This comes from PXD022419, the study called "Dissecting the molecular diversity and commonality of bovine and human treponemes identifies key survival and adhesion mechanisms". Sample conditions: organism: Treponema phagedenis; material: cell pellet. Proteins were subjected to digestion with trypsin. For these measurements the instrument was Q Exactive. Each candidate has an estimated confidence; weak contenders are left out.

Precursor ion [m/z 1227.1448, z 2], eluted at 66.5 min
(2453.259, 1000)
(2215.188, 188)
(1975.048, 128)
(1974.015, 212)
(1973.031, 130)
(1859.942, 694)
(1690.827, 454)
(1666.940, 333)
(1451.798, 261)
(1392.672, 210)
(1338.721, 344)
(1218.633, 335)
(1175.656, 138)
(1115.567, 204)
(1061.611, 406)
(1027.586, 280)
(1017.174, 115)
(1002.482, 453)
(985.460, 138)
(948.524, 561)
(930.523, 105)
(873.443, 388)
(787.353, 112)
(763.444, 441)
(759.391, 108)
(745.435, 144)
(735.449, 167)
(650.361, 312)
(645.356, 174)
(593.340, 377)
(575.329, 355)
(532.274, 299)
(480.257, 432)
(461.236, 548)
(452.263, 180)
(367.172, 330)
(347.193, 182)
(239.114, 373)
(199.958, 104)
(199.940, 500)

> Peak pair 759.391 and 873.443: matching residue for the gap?
Peak-to-peak difference 114.052; matches asparagine (N), residue mass 114.043.

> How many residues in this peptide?
It contains 23 residues.

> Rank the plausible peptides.
1) HTGALLGLGQINYIENNLANAEK [0.99]

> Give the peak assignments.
[(347.193, "y3"), (461.236, "y4"), (532.274, "y5"), (645.356, "y6"), (759.391, "y7"), (873.443, "y8"), (1002.482, "y9"), (1115.567, "y10"), (1392.672, "y12"), (1690.827, "y15"), (1974.015, "y18"), (2215.188, "y21"), (239.114, "b2"), (367.172, "b4"), (480.257, "b5"), (593.340, "b6"), (650.361, "b7"), (763.444, "b8"), (948.524, "b10"), (1061.611, "b11"), (1175.656, "b12"), (1338.721, "b13"), (1451.798, "b14"), (985.460, "y9-NH3"), (575.329, "b6-H2O"), (745.435, "b8-H2O"), (930.523, "b10-H2O"), (1975.048, "b19-H2O"), (452.263, "a5"), (735.449, "a8"), (1218.633, "p-NH3++")]

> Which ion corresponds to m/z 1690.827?
It is y15 at m/z 1690.827: the last 15 residues (GQINYIENNLANAEK), charge 1+.

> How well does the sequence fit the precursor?
The theoretical value, m/z 1227.1428, yields a relative error of +1.6 ppm.